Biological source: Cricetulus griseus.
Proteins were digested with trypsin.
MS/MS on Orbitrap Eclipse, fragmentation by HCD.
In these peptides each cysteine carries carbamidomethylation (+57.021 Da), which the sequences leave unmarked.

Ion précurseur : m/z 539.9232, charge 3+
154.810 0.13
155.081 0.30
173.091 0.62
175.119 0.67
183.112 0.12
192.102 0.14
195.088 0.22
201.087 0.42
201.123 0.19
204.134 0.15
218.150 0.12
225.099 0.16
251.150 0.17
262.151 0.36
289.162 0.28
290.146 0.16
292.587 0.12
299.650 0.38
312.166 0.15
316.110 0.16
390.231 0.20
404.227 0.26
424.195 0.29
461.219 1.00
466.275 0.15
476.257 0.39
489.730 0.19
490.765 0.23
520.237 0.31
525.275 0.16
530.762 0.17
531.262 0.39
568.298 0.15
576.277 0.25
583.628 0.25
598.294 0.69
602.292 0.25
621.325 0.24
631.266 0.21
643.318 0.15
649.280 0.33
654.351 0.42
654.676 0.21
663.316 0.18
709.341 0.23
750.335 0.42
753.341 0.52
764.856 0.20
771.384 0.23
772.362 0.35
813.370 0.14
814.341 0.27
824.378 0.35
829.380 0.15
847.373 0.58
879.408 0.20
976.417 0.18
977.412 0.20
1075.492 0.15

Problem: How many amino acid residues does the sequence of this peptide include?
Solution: It has 14 residues.

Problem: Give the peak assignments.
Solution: 173.091 a2 | 175.119 y1 | 201.087 b2 | 290.146 y2 | 316.110 b3 | 424.195 y7 2+ | 520.237 y4 | 525.275 b5-H2O | 602.292 y10 2+ | 631.266 y5-H2O | 643.318 y11-NH3 2+ | 649.280 y5 | 709.341 y12 2+ | 750.335 y6 | 764.856 y13-H2O 2+ | 771.384 b7 | 829.380 y7-H2O | 847.373 y7 | 976.417 y8 | 977.412 y8 isotope | 1075.492 y9

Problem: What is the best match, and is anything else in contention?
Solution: AEDVKVEPTETEDR, probability 0.99